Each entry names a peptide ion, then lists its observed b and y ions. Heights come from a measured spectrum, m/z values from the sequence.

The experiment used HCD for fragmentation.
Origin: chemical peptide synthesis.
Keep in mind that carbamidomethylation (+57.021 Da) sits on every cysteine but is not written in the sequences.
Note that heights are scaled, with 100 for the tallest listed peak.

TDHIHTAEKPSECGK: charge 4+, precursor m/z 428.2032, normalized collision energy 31
147.113:10 [y1]
204.134:16 [y2]
217.082:17 [b2]
302.646:25 [b5^2]
339.150:41 [y6^2]
353.169:9 [b6^2]
354.141:17 [b3]
364.165:28 [y3]
403.197:23 [y7^2]
415.196:22 [y11^3]
452.891:8 [y12^3]
453.209:7 [b8^2]
467.225:8 [b4]
467.719:6 [y8^2]
493.208:13 [y4]
498.577:41 [y13^3]
503.237:31 [y9^2]
536.919:31 [y14^3]
553.761:36 [y10^2]
580.240:30 [y5]
604.284:14 [b5]
622.290:22 [y11^2]
677.292:100 [y6]
678.832:10 [y12^2]
805.387:6 [y7]
934.430:6 [y8]

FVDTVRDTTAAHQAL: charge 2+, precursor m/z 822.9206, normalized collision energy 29
132.102:4 [y1]
247.144:3 [b2]
331.198:9 [y3]
362.171:1 [b3]
463.219:2 [b4]
468.257:16 [y4]
539.294:5 [y5]
553.777:2 [b10^2]
589.296:2 [b11^2]
610.331:3 [y6]
642.339:7 [y12^2]
657.826:39 [b12^2]
699.852:4 [y13^2]
711.378:1 [y7]
718.388:1 [b6]
721.855:100 [b13^2]
749.386:2 [y14^2]
757.373:54 [b14^2]
812.426:1 [y8]
833.415:5 [b7]
927.453:1 [y9]
934.463:2 [b8]
1035.510:3 [b9]
1083.554:1 [y10]
1106.548:11 [b10]
1177.585:57 [b11]
1314.644:25 [b12]
1398.697:3 [y13]

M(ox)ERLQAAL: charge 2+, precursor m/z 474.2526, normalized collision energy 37
132.102:100 [y1]
203.139:42 [y2]
273.639:6 [b4^2]
274.176:1 [y3]
277.085:4 [b2]
337.668:55 [b5^2]
373.187:9 [b6^2]
433.186:24 [b3]
546.270:49 [b4]
671.420:5 [y6]
674.329:98 [b5]
745.366:73 [b6]
816.403:18 [b7]

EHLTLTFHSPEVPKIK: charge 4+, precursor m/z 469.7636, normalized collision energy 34
147.113:45 [y1]
243.176:33 [y4^2]
260.197:35 [y2]
267.109:45 [b2]
292.710:4 [y5^2]
327.171:3 [b8^3]
345.538:4 [y9^3]
348.190:4 [b6^2]
380.193:25 [b3]
388.292:17 [y3]
405.758:6 [y7^2]
481.241:17 [b4]
485.345:100 [y4]
490.253:7 [b8^2]
517.803:10 [y9^2]
533.769:8 [b9^2]
577.314:4 [b15^3]
582.296:15 [b10^2]
584.413:10 [y5]
594.325:7 [b5]
641.861:9 [y11^2]
646.817:16 [b11^2]
695.372:6 [b6]
698.403:3 [y12^2]
713.456:4 [y6]
748.927:4 [y13^2]
810.508:18 [y7]
842.441:5 [b7]
897.540:13 [y8]

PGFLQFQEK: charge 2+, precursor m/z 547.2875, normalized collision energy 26
147.113:17 [y1]
155.081:56 [b2]
276.155:15 [y2]
302.150:62 [b3]
396.716:2 [y6^2]
404.214:12 [y3]
415.234:23 [b4]
470.250:7 [y7^2]
543.293:26 [b5]
551.282:53 [y4]
679.341:62 [y5]
690.361:9 [b6]
792.425:62 [y6]
818.420:11 [b7]
939.493:55 [y7]
947.462:14 [b8]
996.515:100 [y8]

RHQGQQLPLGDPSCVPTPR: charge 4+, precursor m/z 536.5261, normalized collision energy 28
175.119:2 [y1]
235.640:16 [y4^2]
272.172:5 [y2]
285.174:2 [y5^2]
294.167:2 [b2]
304.157:1 [b5^2]
365.189:2 [y6^2]
368.186:17 [b6^2]
373.219:2 [y3]
410.883:2 [b11^3]
422.226:2 [b3]
424.728:19 [b7^2]
443.234:3 [b12^3]
457.232:10 [y8^2]
470.272:100 [y4]
473.254:4 [b8^2]
479.247:1 [b4]
529.796:6 [b9^2]
558.307:4 [b10^2]
569.341:13 [y5]
607.306:4 [b5]
615.821:64 [b11^2]
648.324:6 [y12^2]
664.347:5 [b12^2]
707.863:8 [b13^2]
729.371:13 [y6]
735.365:4 [b6]
787.878:10 [b14^2]
816.403:4 [y7]
837.412:2 [b15^2]
848.449:15 [b7]
913.456:2 [y8]
1058.585:1 [b9]
1230.634:4 [b11]

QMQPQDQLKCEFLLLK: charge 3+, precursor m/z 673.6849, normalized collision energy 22
147.113:2 [y1]
260.106:7 [b2]
260.197:1 [y2]
388.165:5 [b3]
461.757:1 [y7^2]
525.804:3 [y8^2]
582.346:1 [y9^2]
633.433:1 [y5]
646.376:3 [y10^2]
703.889:5 [y11^2]
728.303:1 [b6]
762.476:1 [y6]
767.919:3 [y12^2]
816.445:100 [y13^2]
880.474:15 [y14^2]
922.507:3 [y7]
936.971:1 [b15^2]
945.994:2 [y15^2]

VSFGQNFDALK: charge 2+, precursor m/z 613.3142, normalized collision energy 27
147.113:18 [y1]
187.108:36 [b2]
260.197:9 [y2]
331.234:13 [y3]
334.176:1 [b3]
391.198:4 [b4]
418.219:8 [y7^2]
446.261:11 [y4]
446.730:4 [y8^2]
519.256:2 [b5]
520.264:78 [y9^2]
563.780:19 [y10^2]
593.329:14 [y5]
707.372:36 [y6]
835.431:17 [y7]
892.452:100 [y8]
895.394:1 [b8]
966.432:1 [b9]
1039.521:56 [y9]
1079.516:1 [b10]
1126.553:32 [y10]

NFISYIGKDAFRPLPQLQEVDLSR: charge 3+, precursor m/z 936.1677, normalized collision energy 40
175.119:66 [y1]
262.119:100 [b2]
262.151:9 [y2]
462.235:7 [b4]
490.262:14 [y4]
589.330:15 [y5]
718.373:13 [y6]
775.936:9 [y13^2]
846.432:13 [y7]
884.989:57 [y15^2]
942.502:25 [y16^2]
1006.550:7 [y17^2]
1035.061:58 [y18^2]
1091.603:28 [y19^2]
1173.134:15 [y20^2]
1184.627:24 [y10]
1216.634:36 [b21^2]
1216.650:36 [y21^2]
1394.764:48 [y12]

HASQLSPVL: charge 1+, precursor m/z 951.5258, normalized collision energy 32
209.103:100 [b2]
231.170:3 [y2]
296.135:26 [b3]
328.223:26 [y3]
415.255:12 [y4]
424.194:54 [b4]
537.278:55 [b5]
624.310:63 [b6]
721.363:4 [b7]
820.431:19 [b8]

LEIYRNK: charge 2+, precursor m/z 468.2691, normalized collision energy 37
147.113:56 [y1]
243.134:50 [b2]
261.156:13 [y2]
411.727:10 [y6^2]
580.320:54 [y4]
675.382:18 [b5]
693.404:100 [y5]
822.447:52 [y6]

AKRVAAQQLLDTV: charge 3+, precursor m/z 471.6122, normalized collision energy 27
118.086:61 [y1]
200.139:1 [b2]
219.134:36 [y2]
263.677:1 [b5^2]
299.195:2 [b6^2]
334.161:2 [y3]
356.240:3 [b3]
363.224:6 [b7^2]
427.254:51 [b8^2]
483.796:94 [b9^2]
526.346:16 [b5]
540.338:39 [b10^2]
560.329:1 [y5]
597.383:6 [b6]
597.851:100 [b11^2]
648.375:24 [b12^2]
671.396:1 [y12^2]
725.442:7 [b7]
853.500:6 [b8]
966.584:5 [b9]
1079.668:2 [b10]
1194.695:1 [b11]